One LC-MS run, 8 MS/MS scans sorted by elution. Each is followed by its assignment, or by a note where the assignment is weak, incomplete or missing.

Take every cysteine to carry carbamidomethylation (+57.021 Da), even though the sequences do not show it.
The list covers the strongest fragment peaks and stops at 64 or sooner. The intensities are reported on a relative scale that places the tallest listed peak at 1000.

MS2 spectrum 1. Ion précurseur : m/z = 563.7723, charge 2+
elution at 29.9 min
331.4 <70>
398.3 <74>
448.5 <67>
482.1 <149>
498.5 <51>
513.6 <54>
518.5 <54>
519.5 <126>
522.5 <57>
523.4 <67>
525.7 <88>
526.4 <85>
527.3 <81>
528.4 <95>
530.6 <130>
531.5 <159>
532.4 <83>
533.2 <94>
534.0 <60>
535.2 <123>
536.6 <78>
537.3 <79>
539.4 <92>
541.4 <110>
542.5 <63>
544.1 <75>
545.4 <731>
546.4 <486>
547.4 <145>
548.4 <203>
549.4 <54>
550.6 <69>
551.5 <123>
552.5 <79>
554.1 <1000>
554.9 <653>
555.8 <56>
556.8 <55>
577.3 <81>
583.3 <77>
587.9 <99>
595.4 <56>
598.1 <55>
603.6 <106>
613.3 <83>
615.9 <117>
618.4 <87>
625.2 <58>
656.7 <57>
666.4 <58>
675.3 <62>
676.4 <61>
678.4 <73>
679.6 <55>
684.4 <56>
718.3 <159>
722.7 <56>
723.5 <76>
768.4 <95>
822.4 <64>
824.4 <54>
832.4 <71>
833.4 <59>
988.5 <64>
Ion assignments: no ion series assigned
Proposed peptides: none found

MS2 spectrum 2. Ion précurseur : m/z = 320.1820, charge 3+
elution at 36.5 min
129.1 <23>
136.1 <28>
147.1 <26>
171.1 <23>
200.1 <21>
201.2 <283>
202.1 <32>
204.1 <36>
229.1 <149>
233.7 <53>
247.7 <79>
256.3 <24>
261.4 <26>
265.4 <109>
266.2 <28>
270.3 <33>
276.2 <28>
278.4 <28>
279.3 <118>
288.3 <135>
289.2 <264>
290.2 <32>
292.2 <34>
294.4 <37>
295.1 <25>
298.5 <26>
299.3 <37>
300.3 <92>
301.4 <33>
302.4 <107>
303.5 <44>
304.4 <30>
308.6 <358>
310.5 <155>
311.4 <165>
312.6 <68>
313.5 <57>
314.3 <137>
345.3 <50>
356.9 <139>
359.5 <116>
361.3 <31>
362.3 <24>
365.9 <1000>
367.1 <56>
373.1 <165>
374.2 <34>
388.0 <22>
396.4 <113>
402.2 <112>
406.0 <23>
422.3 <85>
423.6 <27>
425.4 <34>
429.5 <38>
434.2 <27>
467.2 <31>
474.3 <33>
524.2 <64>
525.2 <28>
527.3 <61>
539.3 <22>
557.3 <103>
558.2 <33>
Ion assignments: y2 +NR 289.2, y3 +I 402.2, y6²⁺ +KAE 365.9, y7²⁺ +L 422.3, b2 +DL 229.1, b5 +KAE 557.3, b5²⁺ 279.3, a2 201.2, prec-H2O³⁺ 314.3, b5 isotope 558.2
Proposed peptides: {"DLKAEINR": "90%"}
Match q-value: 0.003

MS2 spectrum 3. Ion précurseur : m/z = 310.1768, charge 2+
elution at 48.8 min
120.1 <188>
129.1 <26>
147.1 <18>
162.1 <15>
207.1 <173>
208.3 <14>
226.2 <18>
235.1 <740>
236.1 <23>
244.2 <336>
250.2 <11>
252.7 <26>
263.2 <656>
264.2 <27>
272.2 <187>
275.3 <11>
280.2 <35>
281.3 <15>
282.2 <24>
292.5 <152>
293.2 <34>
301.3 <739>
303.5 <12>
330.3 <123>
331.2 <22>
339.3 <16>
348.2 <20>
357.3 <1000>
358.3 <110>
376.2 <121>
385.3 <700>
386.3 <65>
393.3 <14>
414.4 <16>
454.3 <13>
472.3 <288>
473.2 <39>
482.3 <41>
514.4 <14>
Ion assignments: no ion series assigned
Proposed peptides: no reliable match

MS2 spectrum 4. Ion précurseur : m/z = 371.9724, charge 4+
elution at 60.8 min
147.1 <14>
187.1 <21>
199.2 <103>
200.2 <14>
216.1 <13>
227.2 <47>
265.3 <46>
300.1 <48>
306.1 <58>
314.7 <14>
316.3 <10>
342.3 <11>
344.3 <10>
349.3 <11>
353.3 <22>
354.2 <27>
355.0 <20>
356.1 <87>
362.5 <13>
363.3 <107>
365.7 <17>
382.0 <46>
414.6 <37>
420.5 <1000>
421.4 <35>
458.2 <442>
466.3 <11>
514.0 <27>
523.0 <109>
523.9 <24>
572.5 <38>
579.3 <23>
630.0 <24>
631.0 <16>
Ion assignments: no ion series assigned
Proposed peptides: unassigned

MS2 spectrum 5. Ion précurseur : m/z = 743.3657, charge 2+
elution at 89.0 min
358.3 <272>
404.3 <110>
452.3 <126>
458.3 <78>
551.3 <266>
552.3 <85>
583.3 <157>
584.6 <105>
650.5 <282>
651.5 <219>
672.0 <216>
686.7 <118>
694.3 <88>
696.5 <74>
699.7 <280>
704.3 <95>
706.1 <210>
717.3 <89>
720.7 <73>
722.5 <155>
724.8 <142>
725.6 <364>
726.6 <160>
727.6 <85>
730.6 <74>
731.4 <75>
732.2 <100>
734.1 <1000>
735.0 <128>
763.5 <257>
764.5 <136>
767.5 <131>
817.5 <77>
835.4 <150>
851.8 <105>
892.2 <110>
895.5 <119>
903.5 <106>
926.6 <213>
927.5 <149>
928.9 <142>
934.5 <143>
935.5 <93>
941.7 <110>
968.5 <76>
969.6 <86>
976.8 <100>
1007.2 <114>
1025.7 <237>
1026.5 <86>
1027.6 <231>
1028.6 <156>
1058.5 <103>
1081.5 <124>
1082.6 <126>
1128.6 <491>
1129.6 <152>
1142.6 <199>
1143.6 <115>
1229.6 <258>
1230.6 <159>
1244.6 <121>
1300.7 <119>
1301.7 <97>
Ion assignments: y3 +YNR 452.3, y4 +M 583.3, y5 +L 696.5, y6 +A 767.5, y7 +Q 895.5, y8 +Y 1058.5, y10 +DA 1244.6, b8 903.5, prec-H2O²⁺ 734.1
Proposed peptides: {"LQDAYQALMYNR": "90%", "SPASDTYIVFGEAK selected as M+1": "5%"}
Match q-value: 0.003; Protein's organism: Magallana gigas

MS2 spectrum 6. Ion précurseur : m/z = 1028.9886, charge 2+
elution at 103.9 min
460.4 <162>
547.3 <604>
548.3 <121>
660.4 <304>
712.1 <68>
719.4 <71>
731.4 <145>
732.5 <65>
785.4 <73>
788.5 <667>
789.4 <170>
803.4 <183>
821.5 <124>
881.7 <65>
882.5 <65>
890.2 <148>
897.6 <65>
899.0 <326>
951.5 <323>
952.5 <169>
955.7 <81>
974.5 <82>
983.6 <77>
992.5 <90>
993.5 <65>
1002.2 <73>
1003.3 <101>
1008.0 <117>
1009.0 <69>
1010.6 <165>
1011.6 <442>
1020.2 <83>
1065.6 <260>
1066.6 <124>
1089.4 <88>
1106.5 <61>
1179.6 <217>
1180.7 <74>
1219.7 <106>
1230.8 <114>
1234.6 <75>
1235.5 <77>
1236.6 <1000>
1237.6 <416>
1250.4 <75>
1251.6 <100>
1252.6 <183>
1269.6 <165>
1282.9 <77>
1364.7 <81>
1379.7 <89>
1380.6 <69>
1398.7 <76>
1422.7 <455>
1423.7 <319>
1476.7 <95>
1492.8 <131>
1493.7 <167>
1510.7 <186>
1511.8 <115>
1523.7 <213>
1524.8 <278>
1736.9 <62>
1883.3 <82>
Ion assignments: no ion series assigned
Proposed peptides: none found

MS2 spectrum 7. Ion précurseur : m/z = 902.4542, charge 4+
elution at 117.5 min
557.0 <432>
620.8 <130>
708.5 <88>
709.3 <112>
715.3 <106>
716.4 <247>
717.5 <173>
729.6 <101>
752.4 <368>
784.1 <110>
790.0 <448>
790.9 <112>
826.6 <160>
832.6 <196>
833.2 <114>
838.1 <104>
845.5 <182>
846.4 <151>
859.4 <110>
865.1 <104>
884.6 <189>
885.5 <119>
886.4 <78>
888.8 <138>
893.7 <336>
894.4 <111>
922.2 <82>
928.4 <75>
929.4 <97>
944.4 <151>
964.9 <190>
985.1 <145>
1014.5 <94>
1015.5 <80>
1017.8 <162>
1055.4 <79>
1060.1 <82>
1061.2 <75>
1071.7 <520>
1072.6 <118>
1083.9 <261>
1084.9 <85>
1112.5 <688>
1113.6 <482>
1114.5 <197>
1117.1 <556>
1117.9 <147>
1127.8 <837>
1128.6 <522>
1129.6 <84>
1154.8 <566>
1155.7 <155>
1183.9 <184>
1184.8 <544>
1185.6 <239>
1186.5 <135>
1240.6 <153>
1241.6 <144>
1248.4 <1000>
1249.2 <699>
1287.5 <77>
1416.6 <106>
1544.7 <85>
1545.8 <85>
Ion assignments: no ion series assigned
Proposed peptides: none found

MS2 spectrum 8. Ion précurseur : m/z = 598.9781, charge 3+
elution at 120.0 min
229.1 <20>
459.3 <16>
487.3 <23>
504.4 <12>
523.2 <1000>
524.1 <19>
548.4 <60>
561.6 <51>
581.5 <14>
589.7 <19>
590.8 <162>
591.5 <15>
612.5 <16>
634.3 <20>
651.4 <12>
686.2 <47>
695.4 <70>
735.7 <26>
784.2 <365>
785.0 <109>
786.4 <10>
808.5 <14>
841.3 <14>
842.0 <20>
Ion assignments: y4 487.3, y12²⁺ 686.2, y13²⁺ +V 735.7, y14²⁺ +P 784.2, y14³⁺ 523.2, y15³⁺ +D 561.6, b2 +ID 229.1
Proposed peptides: {"IDPVFGTMADFNALRK": "90%"}
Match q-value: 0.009; Protein's organism: Magallana gigas

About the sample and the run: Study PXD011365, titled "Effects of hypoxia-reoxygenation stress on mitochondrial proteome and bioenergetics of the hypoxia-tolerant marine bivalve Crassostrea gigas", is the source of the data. The material is from Magallana gigas. Sample conditions: material: gill mitochondria; extract: phosphoprotein-enriched mitochondrial proteins. The protease used was trypsin. Acquired with CID fragmentation. Expect fragment mass errors of up to 0.5 m/z.